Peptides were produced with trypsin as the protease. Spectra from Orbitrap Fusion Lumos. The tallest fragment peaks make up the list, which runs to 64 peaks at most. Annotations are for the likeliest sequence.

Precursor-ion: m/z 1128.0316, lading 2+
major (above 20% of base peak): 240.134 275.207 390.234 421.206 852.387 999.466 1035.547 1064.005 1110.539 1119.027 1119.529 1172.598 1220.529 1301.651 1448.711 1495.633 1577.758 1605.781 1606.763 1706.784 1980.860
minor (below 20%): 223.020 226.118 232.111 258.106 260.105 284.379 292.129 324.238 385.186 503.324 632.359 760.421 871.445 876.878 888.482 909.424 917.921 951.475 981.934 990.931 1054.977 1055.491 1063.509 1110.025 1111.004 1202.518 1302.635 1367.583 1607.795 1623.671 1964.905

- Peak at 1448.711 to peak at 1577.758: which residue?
  A residue mass of 129.043, that of glutamate (E), matches the observed gap of 129.047.

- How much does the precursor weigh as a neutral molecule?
  The value is 2254.049 Da, the product of (m/z − 1.00728) and 2.

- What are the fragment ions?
  240.134 is b2-18, 258.106 is int QE, 275.207 is y2, 292.129 is int YQ, 390.234 is y3, 421.206 is b3, 503.324 is y4, 632.359 is y5, 760.421 is y6, 871.445 is y7-17, 876.878 is b13^2+, 888.482 is y7, 909.424 is y14-17^2+, 917.921 is y14^2+, 981.934 is b15-18^2+, 990.931 is b15^2+, 999.466 is y15^2+, 1035.547 is y8, 1054.977 is b16^2+, 1063.509 is y16^2+, 1064.005 is y16^2+ 13C, 1119.027 is precursor-18^2+, 1119.529 is precursor-17^2+, 1172.598 is y9, 1202.518 is b9-18, 1220.529 is b9, 1301.651 is y10, 1367.583 is b10, 1448.711 is y11, 1495.633 is b11, 1577.758 is y12, 1706.784 is y13, 1980.860 is b15

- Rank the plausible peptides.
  {"EKYQEEFEHFQQELDKK": 0.99}

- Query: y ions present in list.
  y2, y3, y4, y5, y6, y7, y8, y9, y10, y11, y12, y13, y14, y15 and y16.